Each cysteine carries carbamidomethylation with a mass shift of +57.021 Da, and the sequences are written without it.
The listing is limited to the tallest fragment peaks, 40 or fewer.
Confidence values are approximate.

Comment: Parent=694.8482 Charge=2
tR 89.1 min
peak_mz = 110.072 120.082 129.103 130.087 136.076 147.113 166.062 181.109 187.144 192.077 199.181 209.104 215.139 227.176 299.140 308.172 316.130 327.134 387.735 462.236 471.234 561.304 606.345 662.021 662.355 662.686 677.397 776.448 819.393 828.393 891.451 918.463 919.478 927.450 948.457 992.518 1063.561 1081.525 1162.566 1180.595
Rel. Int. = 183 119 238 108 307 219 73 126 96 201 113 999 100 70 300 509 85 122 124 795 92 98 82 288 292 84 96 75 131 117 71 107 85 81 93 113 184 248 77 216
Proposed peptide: AHVYVEEVPW(+31.99)K
ID confidence: good
Modifications: dioxidation on W10 | Calculated monoisotopic mass: 1387.6772 Da | Precursor mass error: +3.3 ppm | Matched intensity: 63% | Backbone bonds with an ion: 7 of 10 | Protein: Uricase (Uox, P25688) | Location: 108-118 | Precursor neutral mass: 1387.682 Da | Order taken from the database: A1-H2, P9-W10
Fragment ions:
- b2, 209.104
- y3, 462.236
- b3, 308.172
- imm. Y, 136.076
- y8, 1081.525
- y1-H2O, 129.103
- y1, 147.113
- y9, 1180.595
- imm. H, 110.072
- y6, 819.393
- a2, 181.109
- b7, 828.393
- y1-NH3, 130.087
- y7, 918.463
- y4, 561.304
- b4, 471.234
- int PW(+31.99), 316.130
- b8, 927.450
- y9-H2O, 1162.566

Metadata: The sample was prepared from Mus musculus. Recorded for this sample: material: primary hepatocytes; genotype: liver-specific Cluh knockout. The sample was digested using trypsin. Fragmentation was carried out by HCD, with Q Exactive as the instrument.